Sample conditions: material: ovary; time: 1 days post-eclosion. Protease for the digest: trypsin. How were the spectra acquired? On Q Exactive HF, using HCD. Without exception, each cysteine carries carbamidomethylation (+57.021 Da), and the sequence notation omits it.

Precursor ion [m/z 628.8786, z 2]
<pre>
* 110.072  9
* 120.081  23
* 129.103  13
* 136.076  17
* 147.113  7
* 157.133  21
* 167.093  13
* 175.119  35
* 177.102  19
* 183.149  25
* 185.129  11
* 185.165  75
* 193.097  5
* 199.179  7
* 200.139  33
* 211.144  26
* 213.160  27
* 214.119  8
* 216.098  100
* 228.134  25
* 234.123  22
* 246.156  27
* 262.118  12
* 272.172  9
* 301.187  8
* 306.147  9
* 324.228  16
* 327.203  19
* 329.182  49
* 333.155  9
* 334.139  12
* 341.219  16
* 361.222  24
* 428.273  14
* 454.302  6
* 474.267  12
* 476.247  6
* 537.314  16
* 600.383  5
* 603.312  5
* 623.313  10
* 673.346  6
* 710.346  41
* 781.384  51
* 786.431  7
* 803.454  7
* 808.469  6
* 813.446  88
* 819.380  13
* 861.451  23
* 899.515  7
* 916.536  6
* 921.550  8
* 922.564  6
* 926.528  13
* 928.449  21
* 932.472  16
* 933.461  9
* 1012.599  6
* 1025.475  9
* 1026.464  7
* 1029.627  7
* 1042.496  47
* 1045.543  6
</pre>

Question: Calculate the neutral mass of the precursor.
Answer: 1255.743 Da, where the mass equals 2 times (m/z − 1.00728).

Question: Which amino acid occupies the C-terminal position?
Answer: The residue is arginine (R).

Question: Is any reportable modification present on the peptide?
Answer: No reportable modification.

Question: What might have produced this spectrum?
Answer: NILLLFDRPR
ID confidence: 99%
Runners-up: n/a

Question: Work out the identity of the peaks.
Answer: 175.119 is y_1, 272.172 is y_2, 428.273 is y_3, 803.454 is y_6, 916.536 is y_7, 1029.627 is y_8, 228.134 is b_2, 341.219 is b_3, 454.302 is b_4, 673.346 is y_5-NH3, 786.431 is y_6-NH3, 899.515 is y_7-NH3, 1012.599 is y_8-NH3, 200.139 is a_2, 120.081 is F immonium

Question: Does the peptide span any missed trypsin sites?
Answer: Zero.

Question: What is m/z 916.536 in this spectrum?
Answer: The ion y_7 accounts for m/z 916.536: the last 7 residues (LLFDRPR), charge 1+.

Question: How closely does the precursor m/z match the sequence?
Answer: Calculation gives m/z 628.8773, hence an error of +2.0 ppm.